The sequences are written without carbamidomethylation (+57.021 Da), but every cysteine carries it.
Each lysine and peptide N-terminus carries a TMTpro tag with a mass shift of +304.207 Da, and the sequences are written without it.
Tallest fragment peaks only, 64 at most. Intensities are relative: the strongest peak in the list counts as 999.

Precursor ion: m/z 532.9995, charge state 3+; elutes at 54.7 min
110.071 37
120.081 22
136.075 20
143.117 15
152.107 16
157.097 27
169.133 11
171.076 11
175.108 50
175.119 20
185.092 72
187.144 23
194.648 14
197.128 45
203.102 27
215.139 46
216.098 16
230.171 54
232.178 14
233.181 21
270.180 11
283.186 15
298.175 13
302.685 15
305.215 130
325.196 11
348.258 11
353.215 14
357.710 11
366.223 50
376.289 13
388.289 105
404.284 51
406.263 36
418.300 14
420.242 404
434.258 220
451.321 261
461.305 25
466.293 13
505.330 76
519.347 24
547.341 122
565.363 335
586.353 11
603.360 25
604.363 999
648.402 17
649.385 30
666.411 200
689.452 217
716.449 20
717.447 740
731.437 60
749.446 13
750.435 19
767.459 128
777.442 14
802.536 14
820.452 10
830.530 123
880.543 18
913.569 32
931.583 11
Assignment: EIGILTTNK (prob. 99%)
Formula: C59[13C]14H127N13[15N]4O21
Theoretical neutral mass: 1595.9744 Da
Explained intensity: 76%
Assignments: 175.108 (internal TT-CO) | 185.092 (internal TT-H2O) | 187.144 (internal LT-CO) | 197.128 (internal LT-H2O) | 203.102 (internal TT) | 215.139 (internal LT) | 216.098 (internal TN) | 283.186 (y2++) | 305.215 (whole tag) | 325.196 (y3-NH3++) | 406.263 (a1+) | 434.258 (b1+) | 451.321 (y1+) | 519.347 (a2+) | 547.341 (b2+) | 565.363 (y2+) | 586.353 (b3-H2O+) | 604.363 (b3+) | 648.402 (y3-H2O+) | 649.385 (y3-NH3+) | 666.411 (y3+) | 689.452 (a4+) | 717.447 (b4+) | 749.446 (y4-H2O+) | 750.435 (y4-NH3+) | 767.459 (y4+) | 802.536 (a5+) | 830.530 (b5+) | 880.543 (y5+) | 913.569 (b6-H2O+) | 931.583 (b6+)

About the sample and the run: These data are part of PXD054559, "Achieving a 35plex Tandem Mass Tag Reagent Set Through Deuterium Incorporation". The sample is from Homo sapiens. Conditions of this sample: material: cells. The digest was prepared with trypsin. Fragmentation type: HCD.